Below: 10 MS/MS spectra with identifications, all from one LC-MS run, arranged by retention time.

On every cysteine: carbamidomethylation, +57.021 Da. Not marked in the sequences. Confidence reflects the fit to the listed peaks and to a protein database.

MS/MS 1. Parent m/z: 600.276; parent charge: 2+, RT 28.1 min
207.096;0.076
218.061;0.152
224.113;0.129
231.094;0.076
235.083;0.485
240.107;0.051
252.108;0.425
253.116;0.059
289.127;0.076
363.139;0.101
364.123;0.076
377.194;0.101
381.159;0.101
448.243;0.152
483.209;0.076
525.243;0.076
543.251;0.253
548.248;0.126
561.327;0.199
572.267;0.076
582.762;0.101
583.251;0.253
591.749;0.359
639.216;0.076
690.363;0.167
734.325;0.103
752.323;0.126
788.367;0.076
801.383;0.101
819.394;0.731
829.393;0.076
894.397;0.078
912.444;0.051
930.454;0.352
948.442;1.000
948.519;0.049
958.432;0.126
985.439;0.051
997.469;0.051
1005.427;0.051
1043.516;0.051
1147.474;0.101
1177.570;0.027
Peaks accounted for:
377.19,y3
561.33,y5
690.36,y6
819.39,y7
948.44,y8
543.25,y9^2+
252.11,b2
381.16,b3
752.32,b6
894.40,b8
289.13,y2-NH3
801.38,y7-H2O
235.08,b2-NH3
363.14,b3-H2O
364.12,b3-NH3
224.11,a2
Ranked matches: {"NHEEEIAAMR": 0.99}
Calculated mass: 1198.5401 Da
Bonds covered: 8 of 9
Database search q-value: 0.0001
Precursor neutral mass: 1198.537 Da

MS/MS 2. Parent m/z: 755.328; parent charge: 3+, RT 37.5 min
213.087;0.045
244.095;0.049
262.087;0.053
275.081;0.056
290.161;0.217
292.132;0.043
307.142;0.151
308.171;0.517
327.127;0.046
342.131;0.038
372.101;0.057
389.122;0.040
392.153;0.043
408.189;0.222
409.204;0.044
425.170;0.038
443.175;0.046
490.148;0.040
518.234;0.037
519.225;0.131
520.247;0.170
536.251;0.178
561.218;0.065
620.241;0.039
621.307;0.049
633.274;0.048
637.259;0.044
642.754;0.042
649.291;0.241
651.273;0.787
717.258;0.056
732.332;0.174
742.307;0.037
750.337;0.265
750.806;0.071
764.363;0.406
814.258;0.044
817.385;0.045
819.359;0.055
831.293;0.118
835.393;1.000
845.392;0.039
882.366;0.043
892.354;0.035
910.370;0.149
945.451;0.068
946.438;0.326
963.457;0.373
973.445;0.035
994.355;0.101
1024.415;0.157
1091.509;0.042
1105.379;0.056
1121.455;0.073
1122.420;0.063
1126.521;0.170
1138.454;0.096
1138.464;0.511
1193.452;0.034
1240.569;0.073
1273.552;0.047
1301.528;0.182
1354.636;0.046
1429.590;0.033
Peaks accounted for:
307.14,y2
408.19,y3
536.25,y4
651.27,y5
764.36,y6
835.39,y7
963.46,y8
1126.52,y9
1240.57,y10
308.17,b3
520.25,b5
649.29,b6
750.34,b7
910.37,b8
1024.42,b9
1138.45,b10
1301.53,b11
1429.59,b12
750.81,b13^2+
518.23,y4-H2O
519.23,y4-NH3
633.27,y5-H2O
817.39,y7-H2O
409.20,y7-H2O^2+
945.45,y8-H2O
946.44,y8-NH3
290.16,b3-H2O
732.33,b7-H2O
892.35,b8-H2O
561.22,b10-NH3^2+
642.75,b11-NH3^2+
742.31,b13-NH3^2+
213.09,int PD
262.09,int TC
275.08,int CN
342.13,int PDE
389.12,int CNN
392.15,int NNY
443.18,int PDET
Ranked matches: {"HGIPDETCNNYQAIDQTCK": 0.99}
Calculated mass: 2262.9634 Da
Bonds covered: 14 of 18
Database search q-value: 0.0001
Protein match: Cathepsin Z (cathy, A0A8C7QHH4)
Organism: Oncorhynchus mykiss
Precursor neutral mass: 2262.962 Da

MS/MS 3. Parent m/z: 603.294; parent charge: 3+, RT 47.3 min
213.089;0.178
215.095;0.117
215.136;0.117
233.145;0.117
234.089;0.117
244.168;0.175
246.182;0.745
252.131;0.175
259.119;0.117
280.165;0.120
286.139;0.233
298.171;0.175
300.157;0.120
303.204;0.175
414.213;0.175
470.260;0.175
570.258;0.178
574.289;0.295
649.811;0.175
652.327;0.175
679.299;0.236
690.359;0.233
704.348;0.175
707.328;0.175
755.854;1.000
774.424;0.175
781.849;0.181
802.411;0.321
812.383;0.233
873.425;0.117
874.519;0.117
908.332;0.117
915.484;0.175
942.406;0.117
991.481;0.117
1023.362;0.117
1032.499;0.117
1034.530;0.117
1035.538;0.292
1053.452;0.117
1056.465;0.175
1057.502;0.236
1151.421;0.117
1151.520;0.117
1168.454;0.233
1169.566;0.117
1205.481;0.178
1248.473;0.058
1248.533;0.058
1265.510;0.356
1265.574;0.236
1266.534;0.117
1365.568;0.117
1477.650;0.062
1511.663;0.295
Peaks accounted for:
246.18,y2
690.36,y6
1169.57,y10
649.81,y11^2+
707.33,y12^2+
755.85,y13^2+
812.38,y14^2+
298.17,b3
781.85,b14^2+
280.17,b3-H2O
Ranked matches: {"SPLPDEIDHNSIEDVK": 0.90}
Calculated mass: 1806.8636 Da
Bonds covered: 7 of 15
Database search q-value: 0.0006
Protein match: Chloride intracellular channel protein (LOC110498013, A0A060XCT7)
Organism: Oncorhynchus mykiss
Precursor neutral mass: 1806.860 Da

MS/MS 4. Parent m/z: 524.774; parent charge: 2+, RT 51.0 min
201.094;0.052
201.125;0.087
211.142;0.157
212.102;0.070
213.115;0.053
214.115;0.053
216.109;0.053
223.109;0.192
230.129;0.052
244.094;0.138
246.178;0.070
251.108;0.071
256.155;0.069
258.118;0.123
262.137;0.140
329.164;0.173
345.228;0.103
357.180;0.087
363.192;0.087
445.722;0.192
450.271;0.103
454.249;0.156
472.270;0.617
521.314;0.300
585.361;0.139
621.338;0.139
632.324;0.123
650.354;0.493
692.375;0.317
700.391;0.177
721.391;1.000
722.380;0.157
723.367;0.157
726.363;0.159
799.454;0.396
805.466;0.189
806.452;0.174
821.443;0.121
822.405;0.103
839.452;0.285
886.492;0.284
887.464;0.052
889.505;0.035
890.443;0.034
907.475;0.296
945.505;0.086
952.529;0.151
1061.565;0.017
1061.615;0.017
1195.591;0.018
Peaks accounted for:
345.23,y3
621.34,y5
692.38,y6
805.47,y7
244.09,b2
357.18,b3
Ranked matches: {"NEIAFEGLR": 0.90}
Calculated mass: 1047.5349 Da
Bonds covered: 4 of 8
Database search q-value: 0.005
Precursor neutral mass: 1047.533 Da

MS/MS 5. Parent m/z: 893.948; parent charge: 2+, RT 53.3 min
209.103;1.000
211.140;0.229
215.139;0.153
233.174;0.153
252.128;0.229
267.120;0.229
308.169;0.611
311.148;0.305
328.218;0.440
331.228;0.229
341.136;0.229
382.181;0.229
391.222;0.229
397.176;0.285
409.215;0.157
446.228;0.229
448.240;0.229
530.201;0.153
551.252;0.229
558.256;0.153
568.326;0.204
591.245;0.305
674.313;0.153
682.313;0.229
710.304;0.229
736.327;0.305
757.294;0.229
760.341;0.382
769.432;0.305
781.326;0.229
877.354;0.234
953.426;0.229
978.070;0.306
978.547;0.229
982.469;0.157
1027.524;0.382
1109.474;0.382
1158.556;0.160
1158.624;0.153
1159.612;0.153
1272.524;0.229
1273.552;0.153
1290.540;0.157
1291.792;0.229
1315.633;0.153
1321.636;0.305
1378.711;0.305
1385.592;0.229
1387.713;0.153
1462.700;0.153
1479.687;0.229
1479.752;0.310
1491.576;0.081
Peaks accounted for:
331.23,y3
1027.52,y10
1158.56,y11
1321.64,y12
1479.69,y14
209.10,b2
308.17,b3
409.22,b4
760.34,b7
1385.59,b13
1462.70,y14-NH3
Ranked matches: {"AHVTGYMGPDQLDAALK": 0.90}
Calculated mass: 1785.8720 Da
Bonds covered: 8 of 16
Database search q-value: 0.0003
Precursor neutral mass: 1785.881 Da

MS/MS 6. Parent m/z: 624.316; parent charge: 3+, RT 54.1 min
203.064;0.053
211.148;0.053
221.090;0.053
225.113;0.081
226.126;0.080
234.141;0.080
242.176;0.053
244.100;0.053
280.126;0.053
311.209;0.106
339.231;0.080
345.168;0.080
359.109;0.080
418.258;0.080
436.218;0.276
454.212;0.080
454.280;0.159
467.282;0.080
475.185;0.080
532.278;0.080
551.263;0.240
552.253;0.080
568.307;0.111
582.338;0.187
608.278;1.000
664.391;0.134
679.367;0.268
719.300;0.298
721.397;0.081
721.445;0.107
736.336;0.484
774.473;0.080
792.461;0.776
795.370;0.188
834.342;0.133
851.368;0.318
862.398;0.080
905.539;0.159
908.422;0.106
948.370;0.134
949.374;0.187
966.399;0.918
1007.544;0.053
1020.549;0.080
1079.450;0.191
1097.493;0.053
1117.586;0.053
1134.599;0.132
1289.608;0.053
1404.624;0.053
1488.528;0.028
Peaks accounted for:
551.26,y4
608.28,y5
736.34,y6
851.37,y7
966.40,y8
1289.61,y11
1404.62,y12
679.37,b7
792.46,b8
905.54,b9
568.31,b11^2+
719.30,y6-NH3
834.34,y7-NH3
948.37,y8-H2O
949.37,y8-NH3
475.19,y8-NH3^2+
1117.59,b11-H2O
Ranked matches: {"AGPLKDPLLDDQGDFNR": 0.99}
Calculated mass: 1869.9221 Da
Bonds covered: 9 of 16
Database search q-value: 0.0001
Precursor neutral mass: 1869.926 Da

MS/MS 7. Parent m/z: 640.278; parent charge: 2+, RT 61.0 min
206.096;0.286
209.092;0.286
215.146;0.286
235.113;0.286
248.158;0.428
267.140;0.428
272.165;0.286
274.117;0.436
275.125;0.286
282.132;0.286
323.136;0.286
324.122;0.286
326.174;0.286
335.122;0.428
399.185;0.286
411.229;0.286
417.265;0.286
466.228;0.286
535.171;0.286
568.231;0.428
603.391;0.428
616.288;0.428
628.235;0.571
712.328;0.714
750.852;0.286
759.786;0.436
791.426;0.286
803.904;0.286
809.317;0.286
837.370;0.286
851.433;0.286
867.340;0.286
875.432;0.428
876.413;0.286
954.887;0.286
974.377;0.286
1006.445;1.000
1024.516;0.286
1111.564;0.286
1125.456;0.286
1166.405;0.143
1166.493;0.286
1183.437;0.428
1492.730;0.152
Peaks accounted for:
248.16,y2
411.23,y3
712.33,y5
1006.45,y7
274.12,b2
568.23,b4
Ranked matches: {"LCMYDWYTK": 0.95}
Calculated mass: 1278.5413 Da
Bonds covered: 4 of 8
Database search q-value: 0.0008
Precursor neutral mass: 1278.541 Da

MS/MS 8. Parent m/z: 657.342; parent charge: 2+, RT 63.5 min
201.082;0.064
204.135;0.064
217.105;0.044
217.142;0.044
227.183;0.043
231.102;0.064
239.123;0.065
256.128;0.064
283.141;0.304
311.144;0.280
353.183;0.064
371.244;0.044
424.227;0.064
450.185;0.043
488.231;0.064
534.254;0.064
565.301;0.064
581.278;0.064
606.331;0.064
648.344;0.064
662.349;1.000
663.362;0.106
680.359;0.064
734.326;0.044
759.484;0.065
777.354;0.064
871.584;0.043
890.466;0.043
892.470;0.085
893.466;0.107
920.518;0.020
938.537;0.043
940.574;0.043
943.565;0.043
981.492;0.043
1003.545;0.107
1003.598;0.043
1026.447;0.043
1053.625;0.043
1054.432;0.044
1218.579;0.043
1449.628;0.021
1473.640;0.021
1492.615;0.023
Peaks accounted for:
565.30,y5
662.35,y6
890.47,y8
1003.55,y9
311.14,b2
424.23,b3
283.14,a2
648.34,precursor-H2O^2+
256.13,int PSA
353.18,int PPSA
Ranked matches: {"FYILDPPSAYK": 0.90}
Calculated mass: 1312.6703 Da
Bonds covered: 4 of 10
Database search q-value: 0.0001
Precursor neutral mass: 1312.669 Da

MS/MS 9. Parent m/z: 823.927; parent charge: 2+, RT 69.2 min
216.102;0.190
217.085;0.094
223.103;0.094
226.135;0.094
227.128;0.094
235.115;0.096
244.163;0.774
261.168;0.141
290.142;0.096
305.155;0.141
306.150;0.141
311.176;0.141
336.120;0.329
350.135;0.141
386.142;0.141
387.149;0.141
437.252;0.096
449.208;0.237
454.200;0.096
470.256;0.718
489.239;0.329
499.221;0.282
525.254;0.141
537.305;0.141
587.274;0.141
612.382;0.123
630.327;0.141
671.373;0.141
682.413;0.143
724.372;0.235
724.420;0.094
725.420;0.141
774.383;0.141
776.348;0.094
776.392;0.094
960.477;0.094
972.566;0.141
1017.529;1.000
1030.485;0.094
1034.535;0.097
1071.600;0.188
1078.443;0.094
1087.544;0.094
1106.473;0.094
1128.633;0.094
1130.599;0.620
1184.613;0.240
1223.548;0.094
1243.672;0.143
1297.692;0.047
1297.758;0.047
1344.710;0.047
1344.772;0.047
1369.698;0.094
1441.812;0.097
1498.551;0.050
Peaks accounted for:
244.16,y2
470.26,y4
682.41,y6
960.48,y8
1017.53,y9
1130.60,y10
1243.67,y11
1344.71,y12
630.33,b6
386.14,b4-H2O
499.22,b5-H2O
Ranked matches: {"GMNTLIGYDLVPEPK": 0.90}
Calculated mass: 1645.8385 Da
Bonds covered: 8 of 14
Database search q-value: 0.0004
Precursor neutral mass: 1645.839 Da

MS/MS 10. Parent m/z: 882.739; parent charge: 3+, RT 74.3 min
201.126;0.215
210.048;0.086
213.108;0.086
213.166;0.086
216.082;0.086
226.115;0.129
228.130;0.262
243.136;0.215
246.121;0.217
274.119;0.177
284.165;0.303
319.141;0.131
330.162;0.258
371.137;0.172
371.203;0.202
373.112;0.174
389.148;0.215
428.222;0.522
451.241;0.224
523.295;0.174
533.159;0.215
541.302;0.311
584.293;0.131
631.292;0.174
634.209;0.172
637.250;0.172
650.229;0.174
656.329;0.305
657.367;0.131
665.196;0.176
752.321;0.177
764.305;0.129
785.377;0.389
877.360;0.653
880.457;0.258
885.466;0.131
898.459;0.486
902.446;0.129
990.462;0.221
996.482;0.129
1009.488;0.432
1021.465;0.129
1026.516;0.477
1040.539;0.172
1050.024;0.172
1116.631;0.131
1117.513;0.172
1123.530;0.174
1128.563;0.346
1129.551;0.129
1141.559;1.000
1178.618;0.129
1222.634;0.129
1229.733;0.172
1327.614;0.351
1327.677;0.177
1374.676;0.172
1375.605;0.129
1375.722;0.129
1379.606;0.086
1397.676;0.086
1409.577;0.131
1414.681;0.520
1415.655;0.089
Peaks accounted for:
371.20,y3
428.22,y4
541.30,y5
656.33,y6
785.38,y7
898.46,y8
1026.52,y9
1141.56,y10
1327.61,y11
1414.68,y12
1050.02,y18^2+
228.13,b2
877.36,b7
523.30,y5-H2O
880.46,y8-H2O
1009.49,y9-NH3
1123.53,y10-H2O
371.14,b3-NH3
246.12,int SW-CO
274.12,int SW
330.16,int TEV
Ranked matches: {"LNCCTEVLLESWDQLEDIGSHK": 0.99}
Calculated mass: 2645.2102 Da
Bonds covered: 13 of 21
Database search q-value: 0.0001
Precursor neutral mass: 2645.195 Da

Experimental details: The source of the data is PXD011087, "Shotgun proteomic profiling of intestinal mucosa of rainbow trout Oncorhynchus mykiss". Biological source: Oncorhynchus mykiss. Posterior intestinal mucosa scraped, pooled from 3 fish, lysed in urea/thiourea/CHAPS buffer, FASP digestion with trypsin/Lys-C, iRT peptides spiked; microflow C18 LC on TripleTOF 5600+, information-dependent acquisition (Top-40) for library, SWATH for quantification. Conditions of this sample: material: posterior intestinal mucosa; treatment: Yersinia ruckeri biotype 1 (CSF007-82) bath exposure; time: 3 days post exposure; extract: FASP tryptic digest. Cleavage enzyme: trypsin. These spectra were measured on TripleTOF 5600.